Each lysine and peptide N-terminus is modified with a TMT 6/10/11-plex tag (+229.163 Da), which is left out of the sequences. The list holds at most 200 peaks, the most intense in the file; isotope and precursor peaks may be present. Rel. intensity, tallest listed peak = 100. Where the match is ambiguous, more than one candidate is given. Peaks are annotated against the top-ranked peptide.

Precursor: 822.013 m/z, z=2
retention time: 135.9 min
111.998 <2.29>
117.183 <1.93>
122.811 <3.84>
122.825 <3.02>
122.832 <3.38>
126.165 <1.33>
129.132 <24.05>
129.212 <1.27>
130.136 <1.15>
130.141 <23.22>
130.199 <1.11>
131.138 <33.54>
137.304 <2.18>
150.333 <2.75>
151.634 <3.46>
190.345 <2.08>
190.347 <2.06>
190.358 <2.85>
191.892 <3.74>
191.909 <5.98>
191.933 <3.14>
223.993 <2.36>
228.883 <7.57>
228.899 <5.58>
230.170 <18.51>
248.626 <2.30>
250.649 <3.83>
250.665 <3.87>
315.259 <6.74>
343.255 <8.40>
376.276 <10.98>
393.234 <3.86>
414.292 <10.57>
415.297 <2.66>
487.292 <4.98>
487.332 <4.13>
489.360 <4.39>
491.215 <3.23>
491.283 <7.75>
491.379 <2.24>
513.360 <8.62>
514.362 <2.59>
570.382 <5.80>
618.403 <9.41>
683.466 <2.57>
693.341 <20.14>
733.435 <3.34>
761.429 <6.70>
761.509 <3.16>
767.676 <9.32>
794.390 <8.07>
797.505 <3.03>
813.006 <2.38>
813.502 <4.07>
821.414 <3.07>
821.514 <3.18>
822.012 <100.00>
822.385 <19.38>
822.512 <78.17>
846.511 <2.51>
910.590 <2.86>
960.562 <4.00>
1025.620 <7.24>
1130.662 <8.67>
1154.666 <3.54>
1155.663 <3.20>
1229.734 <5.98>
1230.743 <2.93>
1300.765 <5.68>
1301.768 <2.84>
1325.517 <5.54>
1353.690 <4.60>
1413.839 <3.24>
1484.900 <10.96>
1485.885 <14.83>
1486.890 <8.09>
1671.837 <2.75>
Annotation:
  376.276 y1
  489.360 y2
  618.403 y3
  733.435 y4
  846.511 y5
  960.562 y6
  1130.662 y8
  1229.734 y9
  1300.765 y10
  343.255 b1
  414.292 b2
  513.360 b3
  570.382 b4
  683.466 b5
  797.505 b6
  910.590 b7
  1025.620 b8
  1154.666 b9
  315.259 a1
  813.006 parent-H2O 2+
  813.502 parent-NH3 2+
  822.012 parent 2+
  230.170 intact tag
  129.132 tag reporter
  130.136 tag reporter
  130.141 tag reporter
  131.138 tag reporter
  415.297 b2 isotope
  514.362 b3 isotope
  822.512 parent 2+ isotope
  1155.663 b9 isotope
  1230.743 y9 isotope
  1301.768 y10 isotope
Best hit: IAVGLNLDEIK
Assignment confidence: 99%
Mods: only the fixed ones; Formula: C69[13C]8H133N15[15N]2O21; Theoretical neutral mass: 1642.0071 Da; Explained intensity: 65%; Bonds covered: 10 of 10; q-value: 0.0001; Taxon: Lacticaseibacillus rhamnosus; Measured neutral mass: 1642.011 Da; Stretches of unproven order: none

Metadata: Source species: Lacticaseibacillus rhamnosus. Experimental condition: strain: BS-Pro-8 (KCTC 15876BP); material: bacterial vesicles (extracellular vesicles and cell-derived vesicles, pooled); method: TMT 6-plex, nano-LC C18, Orbitrap Exploris 480; tmt channels: extracellular vesicles and cell-derived vesicles. Peptides were produced with trypsin as the protease. Fragmentation | HCD.